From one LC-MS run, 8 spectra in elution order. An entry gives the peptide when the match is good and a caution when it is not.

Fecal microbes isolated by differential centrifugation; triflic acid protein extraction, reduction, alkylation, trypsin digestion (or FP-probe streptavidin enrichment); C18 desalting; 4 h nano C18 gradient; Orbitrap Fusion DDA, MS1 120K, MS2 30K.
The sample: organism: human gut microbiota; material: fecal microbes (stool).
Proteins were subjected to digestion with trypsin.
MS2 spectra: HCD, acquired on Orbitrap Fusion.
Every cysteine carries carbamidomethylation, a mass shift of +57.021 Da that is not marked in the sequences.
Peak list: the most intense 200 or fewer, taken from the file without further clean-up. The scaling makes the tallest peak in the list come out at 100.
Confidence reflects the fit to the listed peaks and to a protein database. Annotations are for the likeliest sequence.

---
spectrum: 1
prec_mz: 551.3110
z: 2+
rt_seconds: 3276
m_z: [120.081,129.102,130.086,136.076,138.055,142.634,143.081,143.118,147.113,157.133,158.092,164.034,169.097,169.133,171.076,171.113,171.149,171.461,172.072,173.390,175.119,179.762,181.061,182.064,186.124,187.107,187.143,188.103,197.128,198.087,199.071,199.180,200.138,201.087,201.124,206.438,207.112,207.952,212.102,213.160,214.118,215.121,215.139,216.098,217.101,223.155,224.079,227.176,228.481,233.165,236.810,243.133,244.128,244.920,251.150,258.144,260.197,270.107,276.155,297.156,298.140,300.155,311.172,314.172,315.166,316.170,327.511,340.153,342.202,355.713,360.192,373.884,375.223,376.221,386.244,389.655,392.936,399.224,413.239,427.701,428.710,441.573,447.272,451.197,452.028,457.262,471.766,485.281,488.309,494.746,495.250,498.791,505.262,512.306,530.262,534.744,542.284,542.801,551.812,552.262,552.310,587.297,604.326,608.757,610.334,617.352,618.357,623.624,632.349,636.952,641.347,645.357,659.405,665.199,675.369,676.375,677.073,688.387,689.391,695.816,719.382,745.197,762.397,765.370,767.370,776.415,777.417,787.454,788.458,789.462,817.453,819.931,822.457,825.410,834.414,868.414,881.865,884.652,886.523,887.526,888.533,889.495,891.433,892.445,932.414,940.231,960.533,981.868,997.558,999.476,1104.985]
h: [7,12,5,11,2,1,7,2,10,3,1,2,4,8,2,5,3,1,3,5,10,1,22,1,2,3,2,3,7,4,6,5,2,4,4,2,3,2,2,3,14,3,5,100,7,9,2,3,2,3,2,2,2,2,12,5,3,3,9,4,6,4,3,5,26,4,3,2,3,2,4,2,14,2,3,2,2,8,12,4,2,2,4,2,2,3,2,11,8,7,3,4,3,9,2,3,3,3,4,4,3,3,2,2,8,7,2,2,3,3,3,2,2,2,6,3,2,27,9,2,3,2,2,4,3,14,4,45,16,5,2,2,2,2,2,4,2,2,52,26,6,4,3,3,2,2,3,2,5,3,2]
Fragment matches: 147.113 y1 +K, 260.197 y2 +L, 617.352 y5 +VEE, 688.387 y6 +A, 787.454 y7 +V, 214.118 b2 +(+43.01)-AV, 315.166 b3 +T, 129.102 y1-18, 130.086 y1-17, 297.156 b3-18, 186.124 a2, 542.801 prec-17^2, 300.155 int AVE, 399.224 int VAVE, 215.121 b2+i, 316.170 b3+i, 618.357 y5+i, 689.391 y6+i, 788.458 y7+i, 789.462 y7+2i
Best candidate: (+43.01)-AVTVAVEELK 0.85; something unlisted 0.15

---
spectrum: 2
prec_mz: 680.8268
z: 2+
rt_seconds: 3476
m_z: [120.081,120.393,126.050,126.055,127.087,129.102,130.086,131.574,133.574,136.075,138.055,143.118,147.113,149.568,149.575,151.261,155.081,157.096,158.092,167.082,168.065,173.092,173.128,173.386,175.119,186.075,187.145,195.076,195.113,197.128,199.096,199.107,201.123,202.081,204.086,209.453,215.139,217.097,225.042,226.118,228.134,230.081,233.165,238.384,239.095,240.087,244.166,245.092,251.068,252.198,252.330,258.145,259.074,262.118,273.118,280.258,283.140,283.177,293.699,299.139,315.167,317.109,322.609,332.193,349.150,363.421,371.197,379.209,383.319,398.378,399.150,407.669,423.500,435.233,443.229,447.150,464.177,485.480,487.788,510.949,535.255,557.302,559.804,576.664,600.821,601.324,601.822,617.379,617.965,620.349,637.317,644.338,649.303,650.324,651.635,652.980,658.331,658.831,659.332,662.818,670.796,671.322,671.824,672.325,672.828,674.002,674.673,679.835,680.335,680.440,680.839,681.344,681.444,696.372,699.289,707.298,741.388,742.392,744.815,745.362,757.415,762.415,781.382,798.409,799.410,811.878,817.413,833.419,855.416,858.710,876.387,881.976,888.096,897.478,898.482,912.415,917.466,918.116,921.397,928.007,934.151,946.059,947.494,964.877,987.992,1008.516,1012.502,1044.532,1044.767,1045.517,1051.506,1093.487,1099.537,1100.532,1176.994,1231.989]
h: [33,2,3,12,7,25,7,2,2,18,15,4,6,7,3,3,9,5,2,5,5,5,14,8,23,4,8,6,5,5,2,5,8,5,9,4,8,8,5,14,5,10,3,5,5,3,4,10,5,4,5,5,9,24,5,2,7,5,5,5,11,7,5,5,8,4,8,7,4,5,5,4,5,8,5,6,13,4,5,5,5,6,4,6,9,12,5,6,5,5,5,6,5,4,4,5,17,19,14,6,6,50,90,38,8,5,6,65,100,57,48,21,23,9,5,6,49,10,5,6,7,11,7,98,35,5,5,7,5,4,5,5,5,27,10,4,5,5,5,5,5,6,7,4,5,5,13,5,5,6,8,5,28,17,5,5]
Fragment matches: 175.119 y1 +R, 557.302 y5, 644.338 y6 +S, 741.388 y7 +P, 371.197 y7^2, 798.409 y8 +G, 897.478 y9 +V, 1012.502 y10 +D, 1099.537 y11 +S, 262.118 b2 +FN, 349.150 b3 +S, 464.177 b4 +D, 158.092 y1-17, 781.382 y8-17, 245.092 b2-17, 447.150 b4-17, 671.824 prec-18^2, 127.087 int GP-28, 129.102 int VG-28, 155.081 int GP, 157.096 int VG, 197.128 int PV, 202.081 int NS, 317.109 int NSD, 120.081 Imm-F, 672.325 prec-18^2+i, 672.828 prec-18^2+2i, 742.392 y7+i, 799.410 y8+i, 898.482 y9+i, 1100.532 y11+i
Best candidate: FNSDVGPSGT(+27.99)PVR 0.70; FNSDVGPS(+27.99)GTPVR 0.10; something unlisted 0.20

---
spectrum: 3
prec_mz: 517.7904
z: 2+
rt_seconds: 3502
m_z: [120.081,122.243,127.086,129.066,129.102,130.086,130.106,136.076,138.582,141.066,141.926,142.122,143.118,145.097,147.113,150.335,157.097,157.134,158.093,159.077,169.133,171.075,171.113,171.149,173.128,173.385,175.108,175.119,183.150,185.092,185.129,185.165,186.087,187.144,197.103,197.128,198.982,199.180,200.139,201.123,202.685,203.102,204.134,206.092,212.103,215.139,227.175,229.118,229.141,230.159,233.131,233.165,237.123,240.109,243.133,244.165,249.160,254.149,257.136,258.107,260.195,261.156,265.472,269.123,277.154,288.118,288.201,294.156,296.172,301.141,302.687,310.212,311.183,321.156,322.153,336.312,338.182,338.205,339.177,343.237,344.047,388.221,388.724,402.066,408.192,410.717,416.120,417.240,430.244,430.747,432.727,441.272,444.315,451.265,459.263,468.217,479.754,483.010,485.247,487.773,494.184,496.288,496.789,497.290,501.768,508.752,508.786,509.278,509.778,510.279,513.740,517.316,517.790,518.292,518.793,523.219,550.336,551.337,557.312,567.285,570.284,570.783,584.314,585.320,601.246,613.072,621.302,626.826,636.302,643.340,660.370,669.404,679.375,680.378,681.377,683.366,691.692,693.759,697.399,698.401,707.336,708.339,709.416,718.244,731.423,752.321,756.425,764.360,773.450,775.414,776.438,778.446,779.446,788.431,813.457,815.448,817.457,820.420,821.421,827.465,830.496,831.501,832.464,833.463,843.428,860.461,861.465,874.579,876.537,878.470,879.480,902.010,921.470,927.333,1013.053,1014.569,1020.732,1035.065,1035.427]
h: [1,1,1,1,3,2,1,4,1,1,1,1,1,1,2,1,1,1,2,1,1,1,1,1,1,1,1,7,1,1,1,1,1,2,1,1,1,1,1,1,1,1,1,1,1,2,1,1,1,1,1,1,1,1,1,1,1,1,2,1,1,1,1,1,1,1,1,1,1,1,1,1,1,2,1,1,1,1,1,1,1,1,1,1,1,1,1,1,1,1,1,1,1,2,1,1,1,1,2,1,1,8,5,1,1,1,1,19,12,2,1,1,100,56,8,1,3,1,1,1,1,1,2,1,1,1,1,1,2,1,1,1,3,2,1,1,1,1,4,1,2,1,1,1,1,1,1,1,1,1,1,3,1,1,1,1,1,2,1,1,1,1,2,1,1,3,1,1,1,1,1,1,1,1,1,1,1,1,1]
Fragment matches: 175.119 y1 +R, 338.182 y2 +Y, 451.265 y3 +L, 550.336 y4 +V, 679.375 y5 +E, 778.446 y6 +V, 257.136 b2 +(+43.01)-GR, 485.247 b4 +VE, 584.314 b5 +V, 697.399 b6 +L, 860.461 b7 +Y, 158.093 y1-17, 321.156 y2-17, 459.263 y7-17^2, 240.109 b2-17, 339.177 b3-17, 468.217 b4-17, 567.285 b5-17, 843.428 b7-17, 229.141 a2, 669.404 a6, 832.464 a7, 508.786 prec-18^2, 509.278 prec-17^2, 517.790 prec^2, 201.123 int VE-28, 229.118 int VE, 249.160 int LY-28, 277.154 int LY, 441.272 int VEVL, 136.076 Imm-Y, 509.778 prec-17^2+i, 510.279 prec-17^2+2i, 518.292 prec^2+i, 518.793 prec^2+2i, 551.337 y4+i, 585.320 b5+i, 680.378 y5+i, 681.377 y5+2i, 698.401 b6+i, 779.446 y6+i, 833.463 a7+i, 861.465 b7+i
Best candidate: (+43.01)-GRVEVLYR 0.85; something unlisted 0.15

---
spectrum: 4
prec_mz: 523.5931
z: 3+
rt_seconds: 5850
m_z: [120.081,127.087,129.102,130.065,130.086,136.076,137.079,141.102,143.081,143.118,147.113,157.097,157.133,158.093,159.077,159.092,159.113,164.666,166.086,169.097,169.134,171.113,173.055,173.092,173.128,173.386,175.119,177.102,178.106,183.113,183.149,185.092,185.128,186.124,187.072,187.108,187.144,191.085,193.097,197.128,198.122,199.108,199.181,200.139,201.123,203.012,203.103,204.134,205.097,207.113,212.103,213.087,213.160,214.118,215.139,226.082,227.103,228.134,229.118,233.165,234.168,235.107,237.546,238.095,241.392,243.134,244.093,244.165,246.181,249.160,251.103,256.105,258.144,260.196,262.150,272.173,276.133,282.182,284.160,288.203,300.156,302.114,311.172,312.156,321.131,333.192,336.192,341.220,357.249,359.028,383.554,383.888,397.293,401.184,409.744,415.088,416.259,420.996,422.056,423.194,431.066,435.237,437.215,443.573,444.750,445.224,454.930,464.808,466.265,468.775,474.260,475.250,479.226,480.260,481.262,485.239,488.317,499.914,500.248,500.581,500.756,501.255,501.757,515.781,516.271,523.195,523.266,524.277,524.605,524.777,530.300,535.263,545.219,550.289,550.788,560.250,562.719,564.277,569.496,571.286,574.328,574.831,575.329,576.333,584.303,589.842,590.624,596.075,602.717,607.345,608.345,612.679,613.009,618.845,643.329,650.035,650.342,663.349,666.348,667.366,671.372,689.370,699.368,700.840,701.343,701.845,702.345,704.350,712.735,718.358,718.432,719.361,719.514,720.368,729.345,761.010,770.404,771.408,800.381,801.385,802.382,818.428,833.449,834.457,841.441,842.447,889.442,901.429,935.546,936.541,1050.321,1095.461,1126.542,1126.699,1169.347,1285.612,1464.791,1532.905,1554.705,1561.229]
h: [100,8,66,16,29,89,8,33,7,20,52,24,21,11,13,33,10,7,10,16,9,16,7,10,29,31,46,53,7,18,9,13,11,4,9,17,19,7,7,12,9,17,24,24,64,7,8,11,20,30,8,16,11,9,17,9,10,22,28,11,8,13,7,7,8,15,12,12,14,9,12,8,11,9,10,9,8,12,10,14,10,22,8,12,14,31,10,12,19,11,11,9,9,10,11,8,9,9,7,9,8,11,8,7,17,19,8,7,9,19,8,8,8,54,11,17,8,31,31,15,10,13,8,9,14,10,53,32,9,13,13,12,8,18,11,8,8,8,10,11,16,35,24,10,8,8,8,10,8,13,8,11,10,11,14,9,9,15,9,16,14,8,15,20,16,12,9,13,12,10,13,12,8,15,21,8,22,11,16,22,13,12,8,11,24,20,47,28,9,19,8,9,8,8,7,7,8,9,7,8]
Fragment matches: 175.119 y1 +R, 262.150 y2 +S, 535.263 y4 +CI, 729.345 y6 +GH, 800.381 y7 +A, 901.429 y8 +T, 500.756 y9^2 +V, 550.289 y10^2 +V, 643.329 y11^2 +W, 700.840 y12^2 +D, 499.914 y13^3 +P, 169.097 b2 +AP, 158.093 y1-17, 141.102 a2, 159.092 Imm-W, 500.248 y13^3+i, 500.581 y13^3+2i, 550.788 y10^2+i, 701.343 y12^2+i, 701.845 y12^2+2i, 702.345 y12^2+3i
Best candidate: APDWVVTAGHCISR 0.90

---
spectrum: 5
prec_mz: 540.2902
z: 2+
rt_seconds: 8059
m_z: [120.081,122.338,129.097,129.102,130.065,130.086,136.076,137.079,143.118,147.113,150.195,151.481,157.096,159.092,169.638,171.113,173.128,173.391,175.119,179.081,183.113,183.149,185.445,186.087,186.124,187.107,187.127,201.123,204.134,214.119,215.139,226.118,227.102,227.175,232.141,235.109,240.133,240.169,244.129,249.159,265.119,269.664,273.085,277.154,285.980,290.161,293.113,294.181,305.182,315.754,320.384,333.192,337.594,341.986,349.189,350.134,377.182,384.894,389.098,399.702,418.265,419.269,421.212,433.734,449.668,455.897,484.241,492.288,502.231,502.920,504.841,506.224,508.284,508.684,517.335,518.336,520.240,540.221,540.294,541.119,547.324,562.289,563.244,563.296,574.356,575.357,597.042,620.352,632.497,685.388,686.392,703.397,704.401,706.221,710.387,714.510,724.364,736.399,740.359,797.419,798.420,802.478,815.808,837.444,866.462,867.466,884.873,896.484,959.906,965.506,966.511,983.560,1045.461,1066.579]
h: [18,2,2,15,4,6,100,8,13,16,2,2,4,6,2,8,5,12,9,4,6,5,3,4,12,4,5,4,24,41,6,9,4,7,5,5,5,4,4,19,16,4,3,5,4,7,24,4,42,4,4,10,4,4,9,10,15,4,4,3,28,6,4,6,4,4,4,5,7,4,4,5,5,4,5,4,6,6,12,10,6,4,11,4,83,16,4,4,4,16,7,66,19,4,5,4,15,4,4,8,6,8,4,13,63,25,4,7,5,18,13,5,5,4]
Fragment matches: 147.113 y1 +K, 204.134 y2 +G, 305.182 y3 +T, 418.265 y4 +L, 517.335 y5 +V, 574.356 y6 +G, 703.397 y7 +E, 866.462 y8 +Y, 433.734 y8^2, 214.119 b2 +(+43.01)-GL, 377.182 b3 +Y, 506.224 b4 +E, 563.244 b5 +G, 129.102 y1-18, 130.086 y1-17, 187.107 y2-17, 685.388 y7-18, 186.124 a2, 349.189 a3, 540.294 prec^2, 157.096 int GV, 215.139 int LT, 249.159 int LY-28, 265.119 int YE-28, 277.154 int LY, 293.113 int YE, 350.134 int YEG, 136.076 Imm-Y, 137.079 Imm-Y+i, 419.269 y4+i, 575.357 y6+i, 686.392 y7-18+i, 704.401 y7+i, 867.466 y8+i
Best candidate: (+43.01)-GLYEGVLTGK 0.90

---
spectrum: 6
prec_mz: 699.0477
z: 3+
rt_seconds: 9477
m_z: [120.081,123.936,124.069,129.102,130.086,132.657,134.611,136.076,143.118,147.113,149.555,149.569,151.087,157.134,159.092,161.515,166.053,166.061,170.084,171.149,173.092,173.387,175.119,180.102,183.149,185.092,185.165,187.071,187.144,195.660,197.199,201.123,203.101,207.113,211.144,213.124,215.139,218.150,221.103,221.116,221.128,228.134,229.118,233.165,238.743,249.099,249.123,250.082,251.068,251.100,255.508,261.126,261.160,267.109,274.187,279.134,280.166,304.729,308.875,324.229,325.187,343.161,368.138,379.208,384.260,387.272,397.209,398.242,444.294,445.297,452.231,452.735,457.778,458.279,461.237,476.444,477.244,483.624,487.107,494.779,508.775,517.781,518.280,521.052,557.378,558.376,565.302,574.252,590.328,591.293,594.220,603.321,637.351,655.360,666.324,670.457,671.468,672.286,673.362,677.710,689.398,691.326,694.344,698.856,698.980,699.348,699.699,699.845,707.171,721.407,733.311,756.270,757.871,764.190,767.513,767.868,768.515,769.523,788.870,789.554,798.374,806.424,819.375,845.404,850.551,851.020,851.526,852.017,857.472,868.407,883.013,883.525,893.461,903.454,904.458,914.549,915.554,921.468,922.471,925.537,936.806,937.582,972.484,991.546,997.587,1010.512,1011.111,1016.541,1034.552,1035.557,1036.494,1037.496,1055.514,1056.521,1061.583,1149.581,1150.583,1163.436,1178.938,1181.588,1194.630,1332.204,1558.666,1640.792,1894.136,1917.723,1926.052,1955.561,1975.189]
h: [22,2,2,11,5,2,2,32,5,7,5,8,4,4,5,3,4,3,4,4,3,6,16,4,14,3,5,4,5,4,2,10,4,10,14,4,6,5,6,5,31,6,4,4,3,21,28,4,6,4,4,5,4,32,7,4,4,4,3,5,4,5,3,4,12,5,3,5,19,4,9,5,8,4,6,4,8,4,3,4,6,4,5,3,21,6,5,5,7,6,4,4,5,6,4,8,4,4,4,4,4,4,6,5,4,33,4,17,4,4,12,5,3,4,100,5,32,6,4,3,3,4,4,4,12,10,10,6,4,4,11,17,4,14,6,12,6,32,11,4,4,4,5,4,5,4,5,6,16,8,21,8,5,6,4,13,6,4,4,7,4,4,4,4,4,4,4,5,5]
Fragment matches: 175.119 y1 +R, 274.187 y2 +V, 387.272 y3 +I, 444.294 y4 +G, 557.378 y5 +L, 670.457 y6 +I, 767.513 y7 +P, 384.260 y7^2, 914.549 y8 +M(+15.99), 457.778 y8^2, 655.360 y17^3, 267.109 b2 +EH, 477.244 b4 +PL, 590.328 b5 +I, 850.551 y8-64, 249.099 b2-18, 324.229 int PLI, 445.297 y4+i, 458.279 y8^2+i, 558.376 y5+i, 768.515 y7+i, 769.523 y7+2i, 915.554 y8+i
Best candidate: EHPLISEELMM(+15.99)PILGIVR at M+2 0.98

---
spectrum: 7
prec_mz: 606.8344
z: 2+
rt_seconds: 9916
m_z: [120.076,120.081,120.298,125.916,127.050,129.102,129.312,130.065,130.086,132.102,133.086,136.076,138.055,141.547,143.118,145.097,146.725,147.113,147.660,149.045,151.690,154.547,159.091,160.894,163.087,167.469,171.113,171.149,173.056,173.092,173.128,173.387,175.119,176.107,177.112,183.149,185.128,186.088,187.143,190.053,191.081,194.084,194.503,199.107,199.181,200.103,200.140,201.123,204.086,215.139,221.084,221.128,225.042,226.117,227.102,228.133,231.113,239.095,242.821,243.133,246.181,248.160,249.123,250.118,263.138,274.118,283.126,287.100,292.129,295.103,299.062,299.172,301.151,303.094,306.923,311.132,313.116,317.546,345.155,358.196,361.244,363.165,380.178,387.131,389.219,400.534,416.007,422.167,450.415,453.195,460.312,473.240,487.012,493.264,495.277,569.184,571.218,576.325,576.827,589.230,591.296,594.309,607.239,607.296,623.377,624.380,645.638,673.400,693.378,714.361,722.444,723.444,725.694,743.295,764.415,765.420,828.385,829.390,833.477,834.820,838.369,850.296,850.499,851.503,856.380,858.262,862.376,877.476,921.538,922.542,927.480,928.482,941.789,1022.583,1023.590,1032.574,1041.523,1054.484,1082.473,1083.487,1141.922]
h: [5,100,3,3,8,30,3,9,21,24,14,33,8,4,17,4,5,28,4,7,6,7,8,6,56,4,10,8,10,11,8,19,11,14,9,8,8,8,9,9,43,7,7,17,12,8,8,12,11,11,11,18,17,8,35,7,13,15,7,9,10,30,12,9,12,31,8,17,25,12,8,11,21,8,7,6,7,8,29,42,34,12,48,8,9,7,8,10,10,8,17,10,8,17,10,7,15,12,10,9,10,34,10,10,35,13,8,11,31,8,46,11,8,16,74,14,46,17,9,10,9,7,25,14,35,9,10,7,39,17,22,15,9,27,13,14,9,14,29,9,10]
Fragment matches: 147.113 y1 +K, 248.160 y2 +T, 361.244 y3 +L, 460.312 y4 +V, 623.377 y5 +Y, 722.444 y6 +V, 850.499 y7 +Q, 921.538 y8 +A, 1022.583 y9 +T, 191.081 b1 +(+43.01)-F, 292.129 b2 +T, 363.165 b3 +A, 129.102 y1-18, 130.086 y1-17, 833.477 y7-17, 274.118 b2-18, 345.155 b3-18, 163.087 a1, 299.172 int AQV, 301.151 int TAQ, 120.081 Imm-F, 136.076 Imm-Y, 624.380 y5+i, 723.444 y6+i, 851.503 y7+i, 922.542 y8+i, 1023.590 y9+i
Best candidate: (+43.01)-FTAQVYVLTK 0.90

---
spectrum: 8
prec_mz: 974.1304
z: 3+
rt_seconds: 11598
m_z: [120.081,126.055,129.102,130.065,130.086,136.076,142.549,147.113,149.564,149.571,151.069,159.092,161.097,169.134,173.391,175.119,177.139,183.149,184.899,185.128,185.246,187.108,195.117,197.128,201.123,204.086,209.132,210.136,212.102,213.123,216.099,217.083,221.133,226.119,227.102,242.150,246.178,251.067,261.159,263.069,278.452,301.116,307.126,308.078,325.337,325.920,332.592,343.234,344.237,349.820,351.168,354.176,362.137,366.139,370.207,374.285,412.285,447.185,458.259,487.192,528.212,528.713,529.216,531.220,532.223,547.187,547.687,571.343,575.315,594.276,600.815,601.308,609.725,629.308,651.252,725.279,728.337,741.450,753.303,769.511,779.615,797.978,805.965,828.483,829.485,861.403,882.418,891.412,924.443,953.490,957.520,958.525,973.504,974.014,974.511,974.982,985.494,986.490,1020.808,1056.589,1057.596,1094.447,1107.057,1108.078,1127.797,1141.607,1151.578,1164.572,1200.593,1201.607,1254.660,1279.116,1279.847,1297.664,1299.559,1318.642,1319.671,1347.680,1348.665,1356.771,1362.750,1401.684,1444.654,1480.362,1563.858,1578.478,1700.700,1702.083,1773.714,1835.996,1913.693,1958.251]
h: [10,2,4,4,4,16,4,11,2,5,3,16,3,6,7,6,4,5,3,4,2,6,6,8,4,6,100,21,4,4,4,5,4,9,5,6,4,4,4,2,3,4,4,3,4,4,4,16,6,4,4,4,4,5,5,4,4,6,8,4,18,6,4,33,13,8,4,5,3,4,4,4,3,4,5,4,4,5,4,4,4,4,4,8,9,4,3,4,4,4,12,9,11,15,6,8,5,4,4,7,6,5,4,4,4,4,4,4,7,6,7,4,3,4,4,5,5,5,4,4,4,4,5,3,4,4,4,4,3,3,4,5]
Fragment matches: 147.113 y1 +K, 246.178 y2 +V, 343.234 y3 +P, 458.259 y4 +D, 571.343 y5 +I, 741.450 y7 +GI, 828.483 y8 +S, 957.520 y9 +E, 1056.589 y10 +V, 1318.642 y12 +DM(+15.99), 129.102 y1-18, 130.086 y1-17, 1254.660 y12-64, 1299.559 b14-17, 120.081 Imm-F, 159.092 Imm-W, 344.237 y3+i, 829.485 y8+i, 958.525 y9+i, 1057.596 y10+i
Best candidate: NSPVGTGFNAANGEWVDM(+15.99)VESGIIDPVK at M+1 0.45; NSPVGTGFNAAN(+0.98)GEWVDM(+15.99)VESGIIDPVK 0.30; NSPVGTGFN(+0.98)AANGEWVDM(+15.99)VESGIIDPVK 0.10; N(+0.98)SPVGTGFNAANGEWVDM(+15.99)VESGIIDPVK 0.05